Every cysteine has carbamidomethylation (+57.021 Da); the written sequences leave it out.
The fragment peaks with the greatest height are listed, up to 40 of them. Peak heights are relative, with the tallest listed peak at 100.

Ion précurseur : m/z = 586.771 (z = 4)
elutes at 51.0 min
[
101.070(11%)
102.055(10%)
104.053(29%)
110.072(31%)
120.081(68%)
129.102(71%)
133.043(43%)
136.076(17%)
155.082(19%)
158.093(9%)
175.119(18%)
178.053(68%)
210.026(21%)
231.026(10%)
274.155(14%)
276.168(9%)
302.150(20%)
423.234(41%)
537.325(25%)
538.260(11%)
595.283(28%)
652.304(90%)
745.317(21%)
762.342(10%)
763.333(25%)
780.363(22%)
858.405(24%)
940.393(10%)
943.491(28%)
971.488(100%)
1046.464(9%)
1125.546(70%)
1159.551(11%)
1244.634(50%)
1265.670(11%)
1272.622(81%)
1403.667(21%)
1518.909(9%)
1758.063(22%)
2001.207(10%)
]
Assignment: GSCFHRIIPGFMCQGGDFTR via the M+1 peak
ID confidence: secure, 99%
Also possible: none
Modifications: only the fixed ones | Chemical formula: C101H151N31O28S3 | Neutral mass: 2343.055 Da (M+1 peak) | Residues the ladder does not order: G1-R6, P9-F11
Labelled peaks: immonium Q 101.070 | immonium M 104.053 | immonium H 110.072 | immonium F 120.081 | immonium C(cam) 133.043 | PG internal 155.082 | y1-NH3 158.093 | y1 175.119 | y2 276.168 | PGF internal 302.150 | y3 423.234 | y4 538.260 | y5 595.283 | y6 652.304 | b6 745.317 | y7-NH3 763.333 | y7 780.363 | b7 858.405 | y8 940.393 | a8 943.491 | b8 971.488 | a11 1244.634 | b11 1272.622 | b12 1403.667

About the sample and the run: The sample originates from Homo sapiens. Sample conditions: strain: MLN-Venus human duodenal organoid line; material: FACS-sorted duodenal organoid cells; genotype: MLN-Venus reporter knock-in; medium: IF* organoid medium with Notch and MEK inhibitors (DAPT, PD0325901); extract: 6 M guanidine hydrochloride lysis, solid-phase extraction, reduced and alkylated. Digest: trypsin. Tandem mass spectra were obtained on Q Exactive.